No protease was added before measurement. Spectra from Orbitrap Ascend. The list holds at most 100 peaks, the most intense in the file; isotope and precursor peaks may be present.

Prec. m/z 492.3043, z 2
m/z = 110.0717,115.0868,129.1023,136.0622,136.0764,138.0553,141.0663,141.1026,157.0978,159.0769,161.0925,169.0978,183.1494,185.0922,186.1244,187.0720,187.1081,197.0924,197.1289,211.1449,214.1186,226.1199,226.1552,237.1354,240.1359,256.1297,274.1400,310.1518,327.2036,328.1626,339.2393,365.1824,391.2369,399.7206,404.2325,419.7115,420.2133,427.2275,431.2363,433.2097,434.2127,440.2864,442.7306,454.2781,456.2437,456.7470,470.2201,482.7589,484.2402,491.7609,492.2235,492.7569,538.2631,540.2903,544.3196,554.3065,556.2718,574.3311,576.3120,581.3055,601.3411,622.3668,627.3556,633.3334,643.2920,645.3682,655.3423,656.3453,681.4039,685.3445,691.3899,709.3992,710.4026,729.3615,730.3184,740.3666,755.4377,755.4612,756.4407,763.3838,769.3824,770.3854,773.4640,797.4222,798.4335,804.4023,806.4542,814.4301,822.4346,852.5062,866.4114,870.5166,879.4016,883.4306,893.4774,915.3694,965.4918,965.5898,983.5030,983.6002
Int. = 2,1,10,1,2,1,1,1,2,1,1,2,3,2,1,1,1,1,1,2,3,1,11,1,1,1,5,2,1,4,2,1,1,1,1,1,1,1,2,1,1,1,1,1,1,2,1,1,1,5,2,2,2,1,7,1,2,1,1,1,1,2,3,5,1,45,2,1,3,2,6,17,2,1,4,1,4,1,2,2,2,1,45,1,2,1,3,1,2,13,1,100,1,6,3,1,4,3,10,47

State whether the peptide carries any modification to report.
Modifications to report: none.

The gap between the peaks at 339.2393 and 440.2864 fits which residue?
The interval measures 101.0471 and matches threonine (T), residue mass 101.0477.

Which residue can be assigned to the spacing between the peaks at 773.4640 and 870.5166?
The two peaks differ by 97.0526; this matches proline (P), residue mass 97.0528.

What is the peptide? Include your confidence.
IPKTINRAA, probability 0.99

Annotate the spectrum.
161.0925	y(2)
183.1494	a(2)
211.1449	b(2)
226.1552	internal PK
327.2036	internal PKT
339.2393	b(3)
431.2363	y(4)
440.2864	b(4)
544.3196	y(5)
627.3556	y(6)-H2O
645.3682	y(6)
773.4640	y(7)
852.5062	y(8)-H2O
870.5166	y(8)
983.6002	p

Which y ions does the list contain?
y2, y4, y5, y6, y7 and y8.

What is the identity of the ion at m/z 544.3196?
m/z 544.3196, ion y(5), the last 5 residues (INRAA), charge 1+.

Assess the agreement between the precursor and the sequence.
Against the calculated m/z of 492.3035, the error is +1.7 ppm.

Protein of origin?
Dipeptidyl peptidase 8 (DPP8, Q6V1X1), residues 118 to 126.